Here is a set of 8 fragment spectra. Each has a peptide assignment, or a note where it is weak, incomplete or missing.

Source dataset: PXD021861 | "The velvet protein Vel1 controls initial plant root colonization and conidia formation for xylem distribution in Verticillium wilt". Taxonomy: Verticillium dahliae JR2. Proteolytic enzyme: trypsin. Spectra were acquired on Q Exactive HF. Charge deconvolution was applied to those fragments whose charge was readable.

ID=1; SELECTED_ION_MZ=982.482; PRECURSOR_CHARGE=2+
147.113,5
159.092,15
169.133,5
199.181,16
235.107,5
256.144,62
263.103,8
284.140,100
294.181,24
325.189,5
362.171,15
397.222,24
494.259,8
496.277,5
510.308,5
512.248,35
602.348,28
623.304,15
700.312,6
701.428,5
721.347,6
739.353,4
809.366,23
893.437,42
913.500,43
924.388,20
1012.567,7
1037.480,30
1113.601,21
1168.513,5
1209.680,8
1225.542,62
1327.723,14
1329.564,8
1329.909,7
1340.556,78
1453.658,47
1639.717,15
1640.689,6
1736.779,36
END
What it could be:
#1 LLPWLDGMLDADEAEFK picked at isotope +1: almost certain
Formula: C90H135N19O28S
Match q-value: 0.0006
Peak labels: 147.113 y1, 159.092 Imm-W, 199.181 a2, 256.144 PW-CO internal, 284.140 PW internal, 294.181 y2, 397.222 LPW internal, 494.259 y4, 510.308 b4, 512.248 PWLD internal, 623.304 y5, 700.312 PWLDGM internal, 809.366 y7, 924.388 y8, 1037.480 y9, 1168.513 y10, 1225.542 y11, 1340.556 y12, 1453.658 y13, 1639.717 y14, 1736.779 y15

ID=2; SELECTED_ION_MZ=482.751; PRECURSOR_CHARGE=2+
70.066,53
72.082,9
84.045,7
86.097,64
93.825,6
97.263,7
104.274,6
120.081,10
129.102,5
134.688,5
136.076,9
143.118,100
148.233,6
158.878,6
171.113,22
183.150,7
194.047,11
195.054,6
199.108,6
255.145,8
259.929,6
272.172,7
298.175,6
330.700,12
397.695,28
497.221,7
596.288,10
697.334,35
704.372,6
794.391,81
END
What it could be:
#1 GLPTVVVEE + a sodium ion in place of a proton (+21.982 Da) (site open): highly likely
Peak labels: 70.066 Imm-P, 72.082 Imm-V, 84.045 Imm-E-H2O, 86.097 Imm-L/I, 143.118 a2, 171.113 b2, 199.108 PT internal, 298.175 PTV internal, 497.221 y4, 596.288 y5, 697.334 y6, 794.391 y7

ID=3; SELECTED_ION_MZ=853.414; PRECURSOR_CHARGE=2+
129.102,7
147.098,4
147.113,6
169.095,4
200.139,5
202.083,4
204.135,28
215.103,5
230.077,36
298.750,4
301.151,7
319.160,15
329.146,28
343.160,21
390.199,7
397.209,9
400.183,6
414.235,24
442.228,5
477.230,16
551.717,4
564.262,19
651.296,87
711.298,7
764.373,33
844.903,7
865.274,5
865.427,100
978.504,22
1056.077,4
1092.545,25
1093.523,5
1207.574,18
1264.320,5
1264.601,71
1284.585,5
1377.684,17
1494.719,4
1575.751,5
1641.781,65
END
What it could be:
#1 VN[Deamidated]NLGDNITISSSADGK: highly likely
Formula: C69H116N20O30
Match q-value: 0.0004
Peak labels: 129.102 y1-H2O, 147.113 y1, 202.083 N[Deamidated]N-CO internal, 204.135 y2, 215.103 b2, 230.077 N[Deamidated]N internal, 301.151 a3, 319.160 y3, 329.146 b3, 343.160 N[Deamidated]NL internal, 390.199 y4, 400.183 N[Deamidated]NLG internal, 414.235 a4, 442.228 b4, 477.230 y5, 564.262 y6, 651.296 y7, 711.298 b7-NH3, 764.373 y8, 844.903 parent-NH3++, 865.427 y9, 978.504 y10, 1092.545 y11, 1207.574 y12, 1264.601 y13, 1377.684 y14

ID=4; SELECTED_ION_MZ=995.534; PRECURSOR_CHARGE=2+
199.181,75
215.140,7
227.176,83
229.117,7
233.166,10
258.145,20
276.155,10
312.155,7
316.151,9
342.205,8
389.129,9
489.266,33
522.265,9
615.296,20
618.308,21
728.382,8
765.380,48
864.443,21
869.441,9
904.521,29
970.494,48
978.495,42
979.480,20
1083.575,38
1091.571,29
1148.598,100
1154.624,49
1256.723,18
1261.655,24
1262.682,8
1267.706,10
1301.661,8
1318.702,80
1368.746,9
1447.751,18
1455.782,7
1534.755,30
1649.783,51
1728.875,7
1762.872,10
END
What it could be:
#1 LLLDSEGLGLNVFENVEK picked at isotope +1: almost certain
Formula: C89H145N21O30
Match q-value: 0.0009
Peak labels: 199.181 a2, 227.176 b2, 229.117 LD internal, 258.145 y2-H2O, 276.155 y2, 316.151 LDS internal, 342.205 LLD internal, 389.129 DSEG internal, 489.266 y4, 618.308 y5, 728.382 b7, 765.380 y6, 864.443 y7, 978.495 y8, 1091.571 y9, 1148.598 y10, 1261.655 y11, 1301.661 y12-NH3, 1318.702 y12, 1447.751 y13, 1534.755 y14, 1649.783 y15, 1762.872 y16

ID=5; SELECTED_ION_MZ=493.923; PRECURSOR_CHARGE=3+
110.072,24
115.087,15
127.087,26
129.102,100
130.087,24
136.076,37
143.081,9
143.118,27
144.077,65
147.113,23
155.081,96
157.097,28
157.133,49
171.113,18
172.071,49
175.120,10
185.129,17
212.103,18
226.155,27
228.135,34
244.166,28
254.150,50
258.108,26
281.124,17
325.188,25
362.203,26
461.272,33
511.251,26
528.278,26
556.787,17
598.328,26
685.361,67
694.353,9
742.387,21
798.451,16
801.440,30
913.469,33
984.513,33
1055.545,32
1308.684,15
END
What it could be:
#1 [Carbamidomethyl]-GGPGVAADISHVNTK: more likely than not
Peak labels: 110.072 Imm-H, 129.102 y1-H2O, 130.087 y1-NH3, 144.077 a2, 147.113 y1, 172.071 b2, 212.103 GPG internal, 228.135 GVA internal, 254.150 PGV internal, 258.108 AAD internal, 325.188 PGVA internal, 362.203 y3, 461.272 y4, 511.251 PGVAAD internal, 528.278 y10++, 598.328 y5, 685.361 y6, 798.451 y7, 913.469 y8, 984.513 y9, 1055.545 y10, 1308.684 y13

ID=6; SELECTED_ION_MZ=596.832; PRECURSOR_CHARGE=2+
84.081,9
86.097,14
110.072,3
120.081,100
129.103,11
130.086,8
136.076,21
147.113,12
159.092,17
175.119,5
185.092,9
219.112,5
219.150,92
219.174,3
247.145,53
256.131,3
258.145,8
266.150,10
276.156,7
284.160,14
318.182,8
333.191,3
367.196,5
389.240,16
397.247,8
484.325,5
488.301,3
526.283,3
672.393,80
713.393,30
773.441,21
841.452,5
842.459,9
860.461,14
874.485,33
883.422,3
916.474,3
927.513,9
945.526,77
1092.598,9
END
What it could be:
#1 VFATTPSVIEK picked at isotope +1: highly likely
Formula: C55H90N12O17
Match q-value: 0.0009
Peak labels: 84.081 Imm-K-NH3, 86.097 Imm-L/I, 120.081 Imm-F, 129.103 y1-H2O, 130.086 y1-NH3, 147.113 y1, 185.092 PS internal, 219.112 FA internal, 219.150 a2, 247.145 b2, 258.145 y2-H2O, 266.150 PSV-H2O internal, 276.156 y2, 284.160 PSV internal, 318.182 b3, 389.240 y3, 397.247 PSVI internal, 672.393 y6, 773.441 y7, 874.485 y8, 927.513 y9-H2O, 945.526 y9, 1092.598 y10

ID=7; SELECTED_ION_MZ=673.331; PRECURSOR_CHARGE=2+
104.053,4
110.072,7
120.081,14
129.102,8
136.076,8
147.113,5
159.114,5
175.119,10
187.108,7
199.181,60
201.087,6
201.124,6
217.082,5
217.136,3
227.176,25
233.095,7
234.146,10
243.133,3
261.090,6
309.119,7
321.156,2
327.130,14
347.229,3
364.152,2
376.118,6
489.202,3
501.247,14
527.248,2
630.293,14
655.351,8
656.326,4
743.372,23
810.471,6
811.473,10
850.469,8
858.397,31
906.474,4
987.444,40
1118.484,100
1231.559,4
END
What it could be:
#1 LIMEDIEYYR picked at isotope +1: almost certain
Formula: C61H93N13O19S
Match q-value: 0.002
Peak labels: 104.053 Imm-M, 136.076 Imm-Y, 175.119 y1, 199.181 a2, 227.176 b2, 233.095 ME-CO internal, 243.133 IE internal, 261.090 ME internal, 321.156 y2-NH3, 376.118 MED internal, 489.202 IMED internal, 501.247 y3, 630.293 y4, 743.372 y5, 858.397 y6, 987.444 y7, 1118.484 y8, 1231.559 y9

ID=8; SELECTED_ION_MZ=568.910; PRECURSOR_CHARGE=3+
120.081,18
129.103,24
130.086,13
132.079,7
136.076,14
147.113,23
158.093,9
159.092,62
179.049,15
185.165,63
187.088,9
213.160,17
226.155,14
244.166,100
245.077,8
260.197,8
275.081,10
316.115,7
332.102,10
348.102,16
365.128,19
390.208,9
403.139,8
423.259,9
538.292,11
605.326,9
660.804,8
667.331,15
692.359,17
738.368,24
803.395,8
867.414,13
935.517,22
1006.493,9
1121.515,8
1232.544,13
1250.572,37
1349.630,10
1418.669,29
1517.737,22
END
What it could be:
#1 NC[Carbamidomethyl]GAFSAEEAEDYLK picked at isotope +1: almost certain
Formula: C72H106N18O28S
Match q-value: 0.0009
Peak labels: 120.081 Imm-F, 129.103 y1-H2O, 130.086 y1-NH3, 136.076 Imm-Y, 147.113 y1, 260.197 y2, 275.081 b2, 316.115 AED internal, 332.102 b3, 403.139 b4, 423.259 y3, 538.292 y4, 667.331 y5, 738.368 y6, 867.414 y7